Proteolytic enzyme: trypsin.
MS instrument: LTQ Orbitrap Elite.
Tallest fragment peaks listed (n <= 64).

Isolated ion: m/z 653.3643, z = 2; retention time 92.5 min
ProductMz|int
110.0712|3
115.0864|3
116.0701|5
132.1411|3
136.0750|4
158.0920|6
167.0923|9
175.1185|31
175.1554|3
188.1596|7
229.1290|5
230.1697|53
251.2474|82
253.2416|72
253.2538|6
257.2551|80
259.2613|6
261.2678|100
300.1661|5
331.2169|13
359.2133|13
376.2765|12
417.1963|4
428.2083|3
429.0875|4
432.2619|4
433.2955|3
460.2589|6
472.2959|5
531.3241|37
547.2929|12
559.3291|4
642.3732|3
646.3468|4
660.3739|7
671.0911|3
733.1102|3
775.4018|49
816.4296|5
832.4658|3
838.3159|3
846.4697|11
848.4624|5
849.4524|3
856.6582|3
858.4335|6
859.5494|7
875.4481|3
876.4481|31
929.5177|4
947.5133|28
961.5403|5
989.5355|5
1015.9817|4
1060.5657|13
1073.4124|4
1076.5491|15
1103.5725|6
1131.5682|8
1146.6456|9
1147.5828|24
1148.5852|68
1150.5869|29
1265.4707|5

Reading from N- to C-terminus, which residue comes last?
R (arginine).

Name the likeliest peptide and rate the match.
(+229.16)-ETSLDTLAAR (99%)

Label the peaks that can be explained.
158.0920 -> y1-NH3, 175.1185 -> y1, 229.1290 -> y2-NH3, 230.1697 -> intact tag, 300.1661 -> y3-NH3, 331.2169 -> a1, 359.2133 -> b1, 417.1963 -> int. TSLD, 432.2619 -> a2, 460.2589 -> b2, 531.3241 -> y5, 547.2929 -> b3, 646.3468 -> y6, 660.3739 -> b4, 775.4018 -> b5, 846.4697 -> y8, 858.4335 -> b6-H2O, 876.4481 -> b6, 947.5133 -> y9, 961.5403 -> a7, 989.5355 -> b7, 1060.5657 -> b8